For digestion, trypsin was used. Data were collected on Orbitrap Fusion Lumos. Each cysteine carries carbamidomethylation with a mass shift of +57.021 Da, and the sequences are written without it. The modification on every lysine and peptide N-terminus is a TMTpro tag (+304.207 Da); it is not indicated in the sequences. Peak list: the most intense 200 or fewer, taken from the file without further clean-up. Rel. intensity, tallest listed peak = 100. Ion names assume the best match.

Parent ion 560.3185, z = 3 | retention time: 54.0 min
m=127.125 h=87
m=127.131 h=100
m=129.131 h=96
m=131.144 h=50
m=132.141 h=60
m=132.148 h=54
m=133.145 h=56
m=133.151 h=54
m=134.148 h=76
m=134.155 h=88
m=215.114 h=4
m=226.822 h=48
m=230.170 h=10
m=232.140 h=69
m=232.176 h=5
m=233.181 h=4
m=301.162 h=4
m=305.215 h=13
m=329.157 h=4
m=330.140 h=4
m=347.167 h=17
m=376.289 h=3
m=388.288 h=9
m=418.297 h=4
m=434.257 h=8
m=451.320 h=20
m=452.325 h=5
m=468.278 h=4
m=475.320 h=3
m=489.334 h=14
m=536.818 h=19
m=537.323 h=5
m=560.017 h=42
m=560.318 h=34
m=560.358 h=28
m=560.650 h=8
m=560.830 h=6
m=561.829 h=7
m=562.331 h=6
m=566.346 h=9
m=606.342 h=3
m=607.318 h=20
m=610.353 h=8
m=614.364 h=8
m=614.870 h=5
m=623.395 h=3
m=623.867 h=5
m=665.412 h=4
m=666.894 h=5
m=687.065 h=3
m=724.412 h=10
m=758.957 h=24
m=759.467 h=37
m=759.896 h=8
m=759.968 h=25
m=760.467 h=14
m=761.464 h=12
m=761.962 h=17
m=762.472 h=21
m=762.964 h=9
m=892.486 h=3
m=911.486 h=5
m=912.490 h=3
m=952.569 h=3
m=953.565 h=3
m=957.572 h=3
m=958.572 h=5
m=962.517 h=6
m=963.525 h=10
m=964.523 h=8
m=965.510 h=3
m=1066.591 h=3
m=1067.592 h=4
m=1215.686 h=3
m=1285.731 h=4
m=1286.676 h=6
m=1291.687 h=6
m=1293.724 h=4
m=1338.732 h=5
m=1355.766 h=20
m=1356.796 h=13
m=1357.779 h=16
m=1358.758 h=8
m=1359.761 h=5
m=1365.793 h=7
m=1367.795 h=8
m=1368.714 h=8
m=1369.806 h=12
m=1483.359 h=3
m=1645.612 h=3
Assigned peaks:
232.14 y2
347.17 y3
607.32 y5
606.34 y8 2+
468.28 b1
536.82 b4 2+
610.35 b5 2+
666.89 b6 2+
724.41 b7 2+
215.11 y2-NH3
329.16 y3-H2O
330.14 y3-NH3
560.32 precursor 3+
305.22 tag ion
127.13 reporter ion
127.13 reporter ion
129.13 reporter ion
131.14 reporter ion
132.14 reporter ion
132.15 reporter ion
133.15 reporter ion
133.15 reporter ion
134.15 reporter ion
134.16 reporter ion
537.32 b4 2+ M+1
560.65 precursor 3+ M+1
What it could be:
  YKGDFIN(deam)GR, 99%
Mass error: +0.1 ppm; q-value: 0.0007; Protein: Succinylglutamic semialdehyde dehydrogenase (astD, Q6MRF6); Taxon: Bdellovibrio bacteriovorus; Measured neutral mass: 1677.934 Da; Residues whose order the peaks leave open: K2-D4, G8-R9